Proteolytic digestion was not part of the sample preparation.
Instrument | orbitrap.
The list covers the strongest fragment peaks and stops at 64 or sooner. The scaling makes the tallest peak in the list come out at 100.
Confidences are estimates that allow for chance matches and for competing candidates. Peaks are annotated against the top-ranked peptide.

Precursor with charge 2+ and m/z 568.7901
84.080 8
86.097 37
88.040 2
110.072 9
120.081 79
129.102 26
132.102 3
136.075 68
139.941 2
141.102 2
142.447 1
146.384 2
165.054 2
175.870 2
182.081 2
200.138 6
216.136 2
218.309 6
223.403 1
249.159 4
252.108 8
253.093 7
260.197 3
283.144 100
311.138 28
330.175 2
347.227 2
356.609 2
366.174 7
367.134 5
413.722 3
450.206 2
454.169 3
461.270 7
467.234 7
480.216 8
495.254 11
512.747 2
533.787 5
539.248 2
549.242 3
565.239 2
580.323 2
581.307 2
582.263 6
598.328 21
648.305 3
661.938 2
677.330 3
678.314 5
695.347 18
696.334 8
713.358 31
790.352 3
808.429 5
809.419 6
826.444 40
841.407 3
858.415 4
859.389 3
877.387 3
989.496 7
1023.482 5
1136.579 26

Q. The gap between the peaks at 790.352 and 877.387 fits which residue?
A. The distance between the peaks is 87.035, which fits the residue mass of serine (S), 87.032.

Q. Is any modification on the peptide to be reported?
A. No reportable modification.

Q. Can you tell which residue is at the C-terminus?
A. L/I, that is, leucine or isoleucine.

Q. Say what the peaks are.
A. 84.08 [Imm-K-NH3], 86.10 [Imm-L/I], 88.04 [Imm-D], 110.07 [Imm-H], 120.08 [Imm-F], 132.10 [y1], 136.08 [Imm-Y], 216.14 [int(SK)], 252.11 [int(HN)], 253.09 [int(DH)], 260.20 [y2], 283.14 [a2], 311.14 [b2], 330.18 [int(NSK)], 347.23 [y3], 366.17 [int(IDH)], 367.13 [int(DHN)], 413.72 [y7^2+], 454.17 [int(DHNS)], 461.27 [y4], 467.23 [int(HNSK)], 480.22 [int(IDHN)], 495.25 [y8^2+], 539.25 [b4], 580.32 [y5-H2O], 581.31 [y5-NH3], 598.33 [y5], 695.35 [y6-H2O], 696.33 [y6-NH3], 713.36 [y6], 790.35 [b6], 808.43 [y7-H2O], 809.42 [y7-NH3], 826.44 [y7], 877.39 [b7], 989.50 [y8]

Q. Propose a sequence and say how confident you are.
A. FYIDHNSKI
ID confidence: 0.99

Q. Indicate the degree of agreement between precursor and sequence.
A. Theoretical m/z 568.7904; mass error -0.5 ppm.

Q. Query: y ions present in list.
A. y1, y2, y3, y4, y5, y6, y7 and y8.

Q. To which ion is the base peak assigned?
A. Identity of m/z 283.144: a2 - the first 2 residues (FY), charge 1+, minus CO.